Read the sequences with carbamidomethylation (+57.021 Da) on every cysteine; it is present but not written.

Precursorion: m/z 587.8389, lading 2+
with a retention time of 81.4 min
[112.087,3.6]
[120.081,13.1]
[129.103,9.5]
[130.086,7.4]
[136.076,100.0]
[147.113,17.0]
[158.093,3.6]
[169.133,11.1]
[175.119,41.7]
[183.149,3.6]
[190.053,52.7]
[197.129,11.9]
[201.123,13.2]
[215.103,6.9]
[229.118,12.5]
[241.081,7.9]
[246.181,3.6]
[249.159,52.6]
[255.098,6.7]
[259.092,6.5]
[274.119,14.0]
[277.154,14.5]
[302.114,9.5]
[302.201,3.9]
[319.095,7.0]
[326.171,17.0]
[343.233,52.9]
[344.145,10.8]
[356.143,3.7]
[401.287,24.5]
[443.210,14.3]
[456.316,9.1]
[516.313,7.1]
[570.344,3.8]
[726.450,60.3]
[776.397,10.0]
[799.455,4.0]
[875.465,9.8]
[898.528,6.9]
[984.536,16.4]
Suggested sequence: YLVDIDIPVK
Reliability: secure, 99%
Not ruled out: none
Modified residues: none; Precursor mass error: -1.1 ppm; Explained intensity: 47%; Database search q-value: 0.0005; Protein match: Phosphomannomutase (PMM1, B7G492); Organism: Phaeodactylum tricornutum
Fragment ions:
129.103 y1-H2O
130.086 y1-NH3
136.076 immonium Y
147.113 y1
246.181 y2
249.159 a2
277.154 b2
326.171 internal DIP
343.233 y3
344.145 internal DID
443.210 internal VDID
456.316 y4
799.455 y7
898.528 y8

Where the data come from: The sample under study is from Phaeodactylum tricornutum. The sample: strain: Pt1 CCMP2561; material: cells; time: 7 days. Proteolysis was carried out with trypsin. The instrument in this experiment was Q Exactive HF; ions were fragmented by HCD.